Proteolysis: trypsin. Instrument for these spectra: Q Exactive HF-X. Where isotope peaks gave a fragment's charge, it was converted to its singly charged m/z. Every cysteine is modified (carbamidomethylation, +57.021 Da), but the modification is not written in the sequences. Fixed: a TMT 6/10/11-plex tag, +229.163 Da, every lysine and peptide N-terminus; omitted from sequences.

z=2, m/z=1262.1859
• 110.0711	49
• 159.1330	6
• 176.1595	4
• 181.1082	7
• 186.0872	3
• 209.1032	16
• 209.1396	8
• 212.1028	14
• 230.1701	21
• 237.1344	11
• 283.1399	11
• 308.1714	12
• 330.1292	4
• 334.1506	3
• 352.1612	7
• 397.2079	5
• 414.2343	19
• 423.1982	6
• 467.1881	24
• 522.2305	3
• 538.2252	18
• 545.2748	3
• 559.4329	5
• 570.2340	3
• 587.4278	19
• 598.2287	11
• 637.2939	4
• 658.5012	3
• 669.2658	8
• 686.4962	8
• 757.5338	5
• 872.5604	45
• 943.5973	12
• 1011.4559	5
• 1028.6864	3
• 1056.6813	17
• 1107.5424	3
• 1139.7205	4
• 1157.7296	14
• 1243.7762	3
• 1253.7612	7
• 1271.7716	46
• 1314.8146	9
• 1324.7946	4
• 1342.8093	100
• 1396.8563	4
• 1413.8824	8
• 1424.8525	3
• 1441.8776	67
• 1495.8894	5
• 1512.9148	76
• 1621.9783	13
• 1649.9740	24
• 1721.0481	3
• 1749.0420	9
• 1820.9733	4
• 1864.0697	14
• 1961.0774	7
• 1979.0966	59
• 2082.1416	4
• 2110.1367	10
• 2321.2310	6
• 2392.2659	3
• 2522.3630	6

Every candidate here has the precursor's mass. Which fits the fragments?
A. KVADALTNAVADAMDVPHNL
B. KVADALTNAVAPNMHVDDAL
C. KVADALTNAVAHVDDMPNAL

C; KVADALTNAVAHVDDMPNAL. b and y ions matched in the spectrum: 13 for A, 14 for B and 21 for C.

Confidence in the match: firm
What each peak is:
b9+ 1342.8093
b11+ 1512.9148
b10+ 1441.8776
b15+ 1979.0966
Imm-H 110.0711
b8+ 1271.7716
b4+ 872.5604
int HVDD 467.1881
b12+ 1649.9740
intact tag 230.1701
b1+ 587.4278
y4+ 414.2343
b6+ 1056.6813
int AH 209.1032
b7+ 1157.7296
b14+ 1864.0697
int PN 212.1028
a12+ 1621.9783
int VAH 308.1714
b5+ 943.5973
int PNA 283.1399
int HV 237.1344
b16+ 2110.1367
b13+ 1749.0420
a9+ 1314.8146
a10+ 1413.8824
b2+ 686.4962
int HV-CO 209.1396
b15-H2O+ 1961.0774
int AH-CO 181.1082
b8-H2O+ 1253.7612
int HVD 352.1612
int AHVD 423.1982
b18+ 2321.2310
b3+ 757.5338
y9+ 1011.4559
b11-NH3+ 1495.8894
y4-NH3+ 397.2079
a1+ 559.4329
a16+ 2082.1416
b9-H2O+ 1324.7946
b7-H2O+ 1139.7205
int VDD 330.1292
a6+ 1028.6864
y5+ 545.2748
int NA 186.0872
a2+ 658.5012
b10-NH3+ 1424.8525
a8+ 1243.7762
a13+ 1721.0481
b19+ 2392.2659